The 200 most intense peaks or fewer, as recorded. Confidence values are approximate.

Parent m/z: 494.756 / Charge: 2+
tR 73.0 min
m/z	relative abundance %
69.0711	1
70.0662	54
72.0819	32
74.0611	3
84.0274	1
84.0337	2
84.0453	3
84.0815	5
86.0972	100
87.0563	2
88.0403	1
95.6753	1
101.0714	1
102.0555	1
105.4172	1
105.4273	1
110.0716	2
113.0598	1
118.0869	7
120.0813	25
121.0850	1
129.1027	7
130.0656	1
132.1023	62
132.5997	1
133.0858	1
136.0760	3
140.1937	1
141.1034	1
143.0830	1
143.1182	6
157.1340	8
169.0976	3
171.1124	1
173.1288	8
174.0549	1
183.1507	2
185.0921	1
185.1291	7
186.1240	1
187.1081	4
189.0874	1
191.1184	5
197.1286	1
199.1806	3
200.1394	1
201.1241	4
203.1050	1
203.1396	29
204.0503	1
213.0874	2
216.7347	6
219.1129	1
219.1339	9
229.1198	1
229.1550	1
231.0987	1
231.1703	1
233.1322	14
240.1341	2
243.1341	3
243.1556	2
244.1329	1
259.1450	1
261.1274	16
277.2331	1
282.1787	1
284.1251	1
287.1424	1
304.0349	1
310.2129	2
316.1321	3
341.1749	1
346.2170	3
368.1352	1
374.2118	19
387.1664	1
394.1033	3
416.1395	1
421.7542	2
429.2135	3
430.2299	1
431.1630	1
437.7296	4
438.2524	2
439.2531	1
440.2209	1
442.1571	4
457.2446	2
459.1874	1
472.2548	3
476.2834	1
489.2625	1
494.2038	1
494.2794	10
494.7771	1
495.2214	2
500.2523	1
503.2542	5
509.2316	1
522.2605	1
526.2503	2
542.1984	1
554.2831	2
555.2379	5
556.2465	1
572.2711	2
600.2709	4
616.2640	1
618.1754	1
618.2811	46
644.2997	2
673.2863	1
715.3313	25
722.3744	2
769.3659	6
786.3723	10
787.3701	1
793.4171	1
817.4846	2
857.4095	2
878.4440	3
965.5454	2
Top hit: M(+15.99)IIEDPAAL
Estimated confidence: 99%
Modified residues: oxidation on M1; Elemental formula: C43H73N9O15S; Theoretical neutral mass: 987.4947 Da; Share of listed intensity explained: 62%; Backbone bonds with an ion: 7 of 8; Protein: HMG box transcription factor BBX (BBX, Q8WY36); Organism: Homo sapiens; Neutral mass: 987.497 Da; Stretches of unproven order: M1-I2
Peak labels: imm P 70.0662 | imm E-H2O 84.0453 | imm L/I 86.0972 | imm D 88.0403 | imm E 102.0555 | y1+ 132.1023 | int(PA-CO) 141.1034 | int(AA) 143.0830 | int(PA) 169.0976 | int(DP-CO) 185.0921 | y2-H2O+ 185.1291 | b2-CH4SO+ 197.1286 | y2+ 203.1396 | int(DP) 213.0874 | a2+ 233.1322 | int(PAA) 240.1341 | int(IE) 243.1341 | b2+ 261.1274 | int(DPA) 284.1251 | b3-CH4SO+ 310.2129 | a3+ 346.2170 | b3+ 374.2118 | b4-CH4SO+ 439.2531 | b4+ 503.2542 | b5-CH4SO+ 554.2831 | b5-H2O+ 600.2709 | b5+ 618.2811 | b6+ 715.3313 | b7-CH4SO+ 722.3744 | b7+ 786.3723 | b7+ isotope 787.3701 | b8+ 857.4095

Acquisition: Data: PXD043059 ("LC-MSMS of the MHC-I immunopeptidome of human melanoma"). Origin (species): Homo sapiens. Conditions of this sample: extract: MHC class I immunoprecipitated peptides. These peptides were analyzed without prior protease digestion. Data acquired on orbitrap.